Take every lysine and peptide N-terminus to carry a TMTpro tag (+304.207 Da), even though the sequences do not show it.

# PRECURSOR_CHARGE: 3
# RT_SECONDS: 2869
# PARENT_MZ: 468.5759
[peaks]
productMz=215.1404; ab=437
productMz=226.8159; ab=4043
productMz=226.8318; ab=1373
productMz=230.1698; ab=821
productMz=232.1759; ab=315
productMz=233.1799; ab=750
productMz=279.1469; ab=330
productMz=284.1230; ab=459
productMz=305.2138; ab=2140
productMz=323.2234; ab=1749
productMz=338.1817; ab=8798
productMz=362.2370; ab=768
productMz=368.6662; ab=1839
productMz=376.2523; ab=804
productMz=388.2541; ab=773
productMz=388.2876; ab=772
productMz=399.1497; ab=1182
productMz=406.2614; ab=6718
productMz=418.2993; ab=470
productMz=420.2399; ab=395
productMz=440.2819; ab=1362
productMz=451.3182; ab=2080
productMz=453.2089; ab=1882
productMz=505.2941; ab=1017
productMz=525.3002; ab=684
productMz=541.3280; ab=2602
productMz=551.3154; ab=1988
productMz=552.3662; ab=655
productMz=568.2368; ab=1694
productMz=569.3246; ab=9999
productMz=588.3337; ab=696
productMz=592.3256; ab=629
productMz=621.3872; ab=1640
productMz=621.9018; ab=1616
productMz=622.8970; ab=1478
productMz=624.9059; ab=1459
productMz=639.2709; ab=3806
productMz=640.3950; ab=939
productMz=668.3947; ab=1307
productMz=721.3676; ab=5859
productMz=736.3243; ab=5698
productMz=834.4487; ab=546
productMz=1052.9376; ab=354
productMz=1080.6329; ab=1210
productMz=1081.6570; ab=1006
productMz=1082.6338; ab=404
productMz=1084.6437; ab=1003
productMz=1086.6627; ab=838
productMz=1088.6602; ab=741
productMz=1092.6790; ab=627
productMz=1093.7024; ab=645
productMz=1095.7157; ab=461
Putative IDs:
- TYVPADDYR (secure)
Mods: only the fixed ones; Calculated monoisotopic mass: 1402.7053 Da; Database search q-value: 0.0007; Residues whose order the peaks leave open: Y8-R9
Annotation:
284.1230 internal PAD
305.2138 cleaved tag
338.1817 y2
368.6662 y6^2
399.1497 internal PADD
406.2614 b1
453.2089 y3
541.3280 a2
551.3154 b2-H2O
568.2368 y4
569.3246 b2
639.2709 y5
640.3950 a3
668.3947 b3
736.3243 y6

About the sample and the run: Proteins were digested with trypsin. Instrument = Orbitrap Fusion Lumos.